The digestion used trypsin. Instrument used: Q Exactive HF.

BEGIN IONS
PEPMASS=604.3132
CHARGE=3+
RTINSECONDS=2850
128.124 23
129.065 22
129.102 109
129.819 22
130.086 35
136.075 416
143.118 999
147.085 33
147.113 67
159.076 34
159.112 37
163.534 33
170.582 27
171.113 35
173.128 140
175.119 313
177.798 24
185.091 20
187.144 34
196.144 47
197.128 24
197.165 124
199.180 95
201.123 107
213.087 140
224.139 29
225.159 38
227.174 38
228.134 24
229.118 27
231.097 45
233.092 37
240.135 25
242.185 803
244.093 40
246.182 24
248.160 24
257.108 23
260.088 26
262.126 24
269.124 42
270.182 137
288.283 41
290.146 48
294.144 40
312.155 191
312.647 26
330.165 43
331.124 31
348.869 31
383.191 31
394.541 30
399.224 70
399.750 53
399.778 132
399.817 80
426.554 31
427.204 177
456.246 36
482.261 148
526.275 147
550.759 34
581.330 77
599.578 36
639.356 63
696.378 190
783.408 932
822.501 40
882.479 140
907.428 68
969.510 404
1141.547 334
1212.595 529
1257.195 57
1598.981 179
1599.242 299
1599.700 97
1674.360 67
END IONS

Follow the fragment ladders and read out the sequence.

In neutral form, the 3+ precursor at m/z 604.3132 has a mass of 1809.918 Da.

y ladder from the C-terminus, baseline water + proton = 19.018:
y1 175.119: +156.101 = R
y2 290.146: +115.027 = D
y3 427.204: +137.058 = H
y4 526.275: +99.071 = V
y5 639.356: +113.081 = L/I
y6 696.378: +57.022 = G
y7 783.408: +87.030 = S
y8 882.479: +99.071 = V
y9 969.510: +87.031 = S
y(n) 1212.595: +243.085 = a mass that would fit D + Q, or E + N, or G + W
MH+ minus the last y ion: 598.33 = residues not identified by this step

b ladder (N-terminus first), start = proton (1.007):
b1 171.113: +170.106 = L/I with the terminal +57.02
b2 270.182: +99.069 = V
b3 399.224: +129.042 = E

Joining the ladders at b 399.224 and y 1212.595: 200.11 = a mass that would fit L/I + S, or T + V

These steps get as far as [Carbamidomethyl]-LVE{200.11}{243.085}SVSGLVHDR, leaving the gaps open. Any L could be I.

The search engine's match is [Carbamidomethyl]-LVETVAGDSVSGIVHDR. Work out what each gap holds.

TV accounts for the 200.11 gap (calc. 200.116).
AGD accounts for the 243.085 gap (calc. 243.086).
Peptide mass: 1809.922 Da (calculated).

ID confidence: 0.90
Assigned peaks:
int(AG)	129.065
a1+	143.118
b1+	171.113
int(TV-CO)	173.128
y1+	175.119
int(TV)	201.123
int(ET-H2O)	213.087
int(VAG)	228.134
int(VE)	229.118
int(ET)	231.097
a2+	242.185
int(AGD)	244.093
int(GDS)	260.088
b2+	270.182
y2+	290.146
int(VET-H2O)	312.155
int(VET)	330.165
int(AGDS)	331.124
b3+	399.224
y3+	427.204
b4-H2O+	482.261
y4+	526.275
b5-H2O+	581.330
y5+	639.356
y6+	696.378
y7+	783.408
y8+	882.479
y9+	969.510
y12+	1212.595